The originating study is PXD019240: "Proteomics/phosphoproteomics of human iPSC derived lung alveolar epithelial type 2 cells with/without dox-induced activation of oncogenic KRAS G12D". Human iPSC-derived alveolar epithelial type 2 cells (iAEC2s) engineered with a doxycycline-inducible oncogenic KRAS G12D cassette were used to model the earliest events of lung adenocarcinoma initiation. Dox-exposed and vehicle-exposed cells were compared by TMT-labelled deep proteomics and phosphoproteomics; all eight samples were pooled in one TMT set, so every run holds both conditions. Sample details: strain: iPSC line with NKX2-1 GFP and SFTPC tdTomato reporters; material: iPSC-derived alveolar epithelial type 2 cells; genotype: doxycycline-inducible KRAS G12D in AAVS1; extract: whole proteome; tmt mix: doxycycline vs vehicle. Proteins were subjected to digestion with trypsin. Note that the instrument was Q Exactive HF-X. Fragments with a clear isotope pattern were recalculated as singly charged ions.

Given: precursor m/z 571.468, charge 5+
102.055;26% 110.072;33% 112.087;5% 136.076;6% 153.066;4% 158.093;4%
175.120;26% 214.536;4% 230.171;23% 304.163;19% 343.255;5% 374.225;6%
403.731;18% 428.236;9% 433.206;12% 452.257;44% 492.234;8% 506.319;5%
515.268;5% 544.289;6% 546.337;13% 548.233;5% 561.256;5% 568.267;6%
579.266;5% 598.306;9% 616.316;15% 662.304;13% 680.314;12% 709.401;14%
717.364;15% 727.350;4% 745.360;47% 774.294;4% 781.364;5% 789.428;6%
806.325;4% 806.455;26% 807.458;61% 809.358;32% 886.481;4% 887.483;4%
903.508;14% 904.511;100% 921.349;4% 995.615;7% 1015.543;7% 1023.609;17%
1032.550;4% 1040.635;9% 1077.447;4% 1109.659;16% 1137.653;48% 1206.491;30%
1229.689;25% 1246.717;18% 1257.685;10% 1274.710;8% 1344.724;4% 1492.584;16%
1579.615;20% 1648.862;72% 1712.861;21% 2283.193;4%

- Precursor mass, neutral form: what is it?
  2852.304 Da, which is the difference m/z − 1.00728 multiplied by 5.

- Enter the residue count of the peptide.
  Residue count: 19.

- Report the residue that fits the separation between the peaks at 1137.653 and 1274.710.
  The residue matching the gap of 137.057 is histidine (H), residue mass 137.059.

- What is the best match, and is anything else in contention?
  [TMT6plex]-LYC[Carbamidomethyl]K[TMT6plex]NHSGNDERDEEDEER - almost certain, 99%

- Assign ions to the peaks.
  102.055 -> imm E, 110.072 -> imm H, 112.087 -> imm R-NH3, 136.076 -> imm Y, 158.093 -> y1-NH3, 175.120 -> y1, 230.171 -> cleaved tag, 304.163 -> y2, 343.255 -> b1, 433.206 -> y3, 506.319 -> b2, 548.233 -> y4, 806.325 -> y6, 921.349 -> y7, 995.615 -> a4, 1023.609 -> b4, 1077.447 -> y8, 1109.659 -> a5, 1137.653 -> b5, 1206.491 -> y9, 1246.717 -> a6, 1257.685 -> b6-NH3, 1274.710 -> b6, 1344.724 -> b7-NH3, 1492.584 -> y12, 1579.615 -> y13